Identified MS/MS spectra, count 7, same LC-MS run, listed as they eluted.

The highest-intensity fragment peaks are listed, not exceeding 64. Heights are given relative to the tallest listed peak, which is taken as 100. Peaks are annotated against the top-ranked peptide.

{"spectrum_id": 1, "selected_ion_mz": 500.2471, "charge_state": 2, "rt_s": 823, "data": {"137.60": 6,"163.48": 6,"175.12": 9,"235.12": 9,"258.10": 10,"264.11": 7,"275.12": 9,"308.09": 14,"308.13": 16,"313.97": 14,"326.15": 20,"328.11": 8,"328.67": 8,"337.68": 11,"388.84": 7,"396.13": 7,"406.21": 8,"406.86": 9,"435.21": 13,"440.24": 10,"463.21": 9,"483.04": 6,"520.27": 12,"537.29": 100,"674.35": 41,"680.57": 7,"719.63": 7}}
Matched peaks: 175.12 y1+ | 440.24 y3+ | 537.29 y4+ | 674.35 y5+ | 337.68 y5++ | 406.21 y6++ | 326.15 b3+ | 463.21 b4+ | 520.27 y4-NH3+ | 308.13 b3-H2O+ | 435.21 a4+ | 235.12 internal HP | 275.12 internal HH
Suggested sequence: TSHHPHQR [0.99]

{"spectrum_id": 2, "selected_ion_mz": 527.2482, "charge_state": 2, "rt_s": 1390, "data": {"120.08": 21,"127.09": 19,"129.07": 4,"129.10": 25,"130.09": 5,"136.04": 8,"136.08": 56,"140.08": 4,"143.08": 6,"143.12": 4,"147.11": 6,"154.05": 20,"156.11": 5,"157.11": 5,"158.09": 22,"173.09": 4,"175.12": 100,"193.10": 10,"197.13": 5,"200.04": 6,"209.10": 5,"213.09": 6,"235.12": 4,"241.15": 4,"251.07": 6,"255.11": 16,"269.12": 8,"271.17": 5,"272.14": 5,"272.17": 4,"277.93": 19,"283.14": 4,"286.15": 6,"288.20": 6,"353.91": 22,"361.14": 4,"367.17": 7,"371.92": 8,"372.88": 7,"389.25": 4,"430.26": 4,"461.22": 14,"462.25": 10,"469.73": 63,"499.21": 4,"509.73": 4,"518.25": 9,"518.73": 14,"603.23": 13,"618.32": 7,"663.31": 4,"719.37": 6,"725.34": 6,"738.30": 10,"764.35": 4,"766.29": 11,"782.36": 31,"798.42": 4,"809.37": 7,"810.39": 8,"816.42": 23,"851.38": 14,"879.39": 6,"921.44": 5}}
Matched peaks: 175.12 y1+ | 288.20 y2+ | 725.34 y6+ | 782.36 y7+ | 469.73 y8++ | 272.14 b2+ | 603.23 b6+ | 766.29 b7+ | 157.11 y1-H2O+ | 158.09 y1-NH3+ | 271.17 y2-NH3+ | 269.12 y4-NH3++ | 921.44 y8-NH3+ | 461.22 y8-NH3++ | 255.11 b2-NH3+ | 738.30 a7+ | 518.25 precursor-H2O++ | 518.73 precursor-NH3++ | 136.08 Y immonium
Suggested sequence: DRGGNCYLR [0.90]

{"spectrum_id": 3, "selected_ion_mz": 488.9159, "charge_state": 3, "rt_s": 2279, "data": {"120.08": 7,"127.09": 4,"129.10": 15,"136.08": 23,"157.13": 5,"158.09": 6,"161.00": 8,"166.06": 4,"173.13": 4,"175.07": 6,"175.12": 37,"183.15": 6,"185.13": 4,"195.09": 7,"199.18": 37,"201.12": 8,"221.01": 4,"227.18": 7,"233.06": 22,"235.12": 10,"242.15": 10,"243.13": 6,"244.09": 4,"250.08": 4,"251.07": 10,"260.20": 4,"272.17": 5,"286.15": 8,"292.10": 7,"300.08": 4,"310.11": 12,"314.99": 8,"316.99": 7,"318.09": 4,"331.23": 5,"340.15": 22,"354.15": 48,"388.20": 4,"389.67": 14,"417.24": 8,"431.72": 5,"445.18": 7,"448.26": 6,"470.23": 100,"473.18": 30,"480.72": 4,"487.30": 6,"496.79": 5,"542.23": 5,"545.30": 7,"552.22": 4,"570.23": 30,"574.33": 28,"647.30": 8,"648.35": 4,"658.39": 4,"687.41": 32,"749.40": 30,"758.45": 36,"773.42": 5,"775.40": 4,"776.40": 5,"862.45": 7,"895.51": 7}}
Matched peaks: 175.12 y1+ | 487.30 y4+ | 574.33 y5+ | 687.41 y6+ | 758.45 y7+ | 895.51 y8+ | 448.26 y8++ | 496.79 y9++ | 195.09 b2+ | 310.11 b3+ | 473.18 b4+ | 570.23 b5+ | 354.15 b6++ | 389.67 b7++ | 158.09 y1-NH3+ | 286.15 y2-NH3+ | 292.10 b3-H2O+ | 552.22 b5-H2O+ | 480.72 b9-H2O++ | 445.18 a4+ | 542.23 a5+ | 157.13 internal AL-CO | 173.13 internal LS-CO | 185.13 internal AL | 201.12 internal LS | 235.12 internal PH | 242.15 internal LQ | 136.08 Y immonium
Suggested sequence: HGDYPHALSALQR [0.99]

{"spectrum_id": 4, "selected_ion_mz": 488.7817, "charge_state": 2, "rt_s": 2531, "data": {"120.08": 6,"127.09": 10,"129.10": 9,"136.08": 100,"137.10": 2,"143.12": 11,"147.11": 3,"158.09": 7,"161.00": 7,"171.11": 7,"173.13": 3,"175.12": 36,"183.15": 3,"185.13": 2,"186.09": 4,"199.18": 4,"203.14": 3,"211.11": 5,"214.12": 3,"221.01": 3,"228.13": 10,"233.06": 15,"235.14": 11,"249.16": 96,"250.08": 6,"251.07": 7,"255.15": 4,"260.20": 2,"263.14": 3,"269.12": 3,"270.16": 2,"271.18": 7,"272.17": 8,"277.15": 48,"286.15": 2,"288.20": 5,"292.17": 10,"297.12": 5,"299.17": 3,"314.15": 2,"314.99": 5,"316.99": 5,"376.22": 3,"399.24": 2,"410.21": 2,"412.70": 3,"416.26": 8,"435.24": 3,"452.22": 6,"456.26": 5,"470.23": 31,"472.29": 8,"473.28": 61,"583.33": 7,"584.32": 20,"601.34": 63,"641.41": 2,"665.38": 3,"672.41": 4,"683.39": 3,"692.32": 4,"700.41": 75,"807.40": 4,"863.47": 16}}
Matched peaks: 175.12 y1+ | 288.20 y2+ | 416.26 y4+ | 473.28 y5+ | 601.34 y6+ | 700.41 y7+ | 863.47 y8+ | 277.15 b2+ | 376.22 b3+ | 158.09 y1-NH3+ | 271.18 y2-NH3+ | 399.24 y4-NH3+ | 456.26 y5-NH3+ | 584.32 y6-NH3+ | 683.39 y7-NH3+ | 249.16 a2+ | 185.13 internal AL | 186.09 internal QG | 228.13 internal VQ | 235.14 internal YV-CO | 263.14 internal YV | 299.17 internal GGAL | 314.15 internal QGGA | 136.08 Y immonium
Suggested sequence: LYVQGGALR [0.99]

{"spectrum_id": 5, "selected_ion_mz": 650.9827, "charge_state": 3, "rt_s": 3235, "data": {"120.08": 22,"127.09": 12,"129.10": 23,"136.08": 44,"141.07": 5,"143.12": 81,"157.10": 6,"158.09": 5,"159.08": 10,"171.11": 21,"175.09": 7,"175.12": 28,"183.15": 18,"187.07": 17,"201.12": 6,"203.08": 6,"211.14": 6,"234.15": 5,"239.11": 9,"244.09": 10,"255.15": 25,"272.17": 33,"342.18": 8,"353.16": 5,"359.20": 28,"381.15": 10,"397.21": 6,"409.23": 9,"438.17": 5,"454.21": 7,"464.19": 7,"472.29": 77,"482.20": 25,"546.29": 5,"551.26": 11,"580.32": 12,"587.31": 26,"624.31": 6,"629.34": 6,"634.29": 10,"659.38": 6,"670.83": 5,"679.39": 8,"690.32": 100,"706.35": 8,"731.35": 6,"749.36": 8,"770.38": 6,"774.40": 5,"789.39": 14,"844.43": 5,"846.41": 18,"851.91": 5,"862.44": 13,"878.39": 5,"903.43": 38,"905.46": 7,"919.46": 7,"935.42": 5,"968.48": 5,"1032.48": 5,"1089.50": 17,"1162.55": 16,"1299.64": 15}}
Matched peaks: 175.12 y1+ | 272.17 y2+ | 359.20 y3+ | 472.29 y4+ | 587.31 y5+ | 690.32 y6+ | 789.39 y7+ | 846.41 y8+ | 903.43 y9+ | 1032.48 y10+ | 1089.50 y11+ | 1299.64 y13+ | 171.11 b2+ | 551.26 b6+ | 749.36 b8+ | 862.44 b9+ | 919.46 b10+ | 1162.55 b13+ | 158.09 y1-NH3+ | 255.15 y2-NH3+ | 342.18 y3-NH3+ | 634.29 b7-H2O+ | 731.35 b8-H2O+ | 844.43 b9-H2O+ | 143.12 a2+ | 129.10 internal GV-CO | 157.10 internal GV | 159.08 internal GE-CO | 183.15 internal PI-CO | 187.07 internal GE | 201.12 internal IS | 203.08 internal VC | 211.14 internal PI | 239.11 internal HT | 244.09 internal GGE | 381.15 internal GGEH | 397.21 internal PIGE
Suggested sequence: GIGGEHTPIGEGGVCDISPR [0.90]

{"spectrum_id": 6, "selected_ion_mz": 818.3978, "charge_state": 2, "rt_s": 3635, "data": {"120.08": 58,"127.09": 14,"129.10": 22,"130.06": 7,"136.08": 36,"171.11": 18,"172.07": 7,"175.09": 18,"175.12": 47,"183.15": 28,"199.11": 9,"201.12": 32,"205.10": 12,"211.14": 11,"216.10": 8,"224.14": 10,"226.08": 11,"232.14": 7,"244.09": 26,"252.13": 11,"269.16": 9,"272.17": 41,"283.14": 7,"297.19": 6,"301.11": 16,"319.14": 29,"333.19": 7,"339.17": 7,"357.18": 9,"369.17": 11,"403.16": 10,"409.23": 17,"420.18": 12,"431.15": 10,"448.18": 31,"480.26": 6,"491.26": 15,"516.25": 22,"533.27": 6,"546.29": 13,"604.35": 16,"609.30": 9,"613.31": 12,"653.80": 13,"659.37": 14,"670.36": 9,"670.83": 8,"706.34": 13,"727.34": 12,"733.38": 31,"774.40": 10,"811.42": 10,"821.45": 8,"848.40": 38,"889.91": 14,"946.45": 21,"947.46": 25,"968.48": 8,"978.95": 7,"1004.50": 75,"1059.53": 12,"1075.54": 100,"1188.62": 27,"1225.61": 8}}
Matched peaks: 175.12 y1+ | 232.14 y2+ | 333.19 y3+ | 491.26 y5+ | 604.35 y6+ | 733.38 y7+ | 848.40 y8+ | 1004.50 y10+ | 1075.54 y11+ | 1188.62 y12+ | 205.10 b2+ | 319.14 b3+ | 448.18 b4+ | 431.15 b4-NH3+ | 420.18 a4+ | 171.11 internal LG | 172.07 internal GN | 216.10 internal NE-CO | 226.08 internal NE-H2O | 244.09 internal NE | 301.11 internal GNE | 339.17 internal NEI-H2O | 357.18 internal NEI | 120.08 F immonium
Suggested sequence: FGNEIAGVDELGTTGR [0.90]

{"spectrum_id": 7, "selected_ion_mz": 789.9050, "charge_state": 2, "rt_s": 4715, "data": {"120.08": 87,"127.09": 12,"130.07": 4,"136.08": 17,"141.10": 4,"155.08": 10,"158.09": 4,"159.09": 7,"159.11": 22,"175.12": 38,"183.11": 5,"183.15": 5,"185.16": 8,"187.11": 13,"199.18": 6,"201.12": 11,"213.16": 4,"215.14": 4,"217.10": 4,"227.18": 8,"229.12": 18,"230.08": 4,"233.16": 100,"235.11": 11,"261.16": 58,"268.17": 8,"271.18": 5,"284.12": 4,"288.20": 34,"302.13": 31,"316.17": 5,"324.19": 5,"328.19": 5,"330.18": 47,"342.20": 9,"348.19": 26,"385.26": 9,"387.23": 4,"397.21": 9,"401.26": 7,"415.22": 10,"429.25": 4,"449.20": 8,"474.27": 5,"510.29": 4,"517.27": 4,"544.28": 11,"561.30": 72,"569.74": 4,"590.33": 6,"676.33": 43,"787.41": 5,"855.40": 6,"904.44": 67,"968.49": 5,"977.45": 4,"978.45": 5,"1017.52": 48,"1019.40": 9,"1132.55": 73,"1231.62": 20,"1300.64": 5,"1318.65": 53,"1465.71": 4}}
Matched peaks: 175.12 y1+ | 288.20 y2+ | 474.27 y4+ | 561.30 y5+ | 676.33 y6+ | 904.44 y8+ | 1017.52 y9+ | 1132.55 y10+ | 1231.62 y11+ | 1318.65 y12+ | 1465.71 y13+ | 261.16 b2+ | 348.19 b3+ | 158.09 y1-NH3+ | 271.18 y2-NH3+ | 1300.64 y12-H2O+ | 330.18 b3-H2O+ | 429.25 b4-H2O+ | 544.28 b5-H2O+ | 233.16 a2+ | 159.11 internal SV-CO | 187.11 internal SV | 199.18 internal LI-CO | 201.12 internal DL-CO | 217.10 internal FS-H2O | 227.18 internal LI | 229.12 internal DL | 235.11 internal FS | 284.12 internal SVD-H2O | 302.13 internal SVD | 328.19 internal VDL | 342.20 internal DLI | 415.22 internal SVDL | 449.20 internal FSVD | 120.08 F immonium
Suggested sequence: LFSVDLIDDSGEIR [0.99]

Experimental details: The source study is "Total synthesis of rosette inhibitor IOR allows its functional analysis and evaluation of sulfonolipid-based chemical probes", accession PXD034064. Enzyme used for proteolysis: trypsin.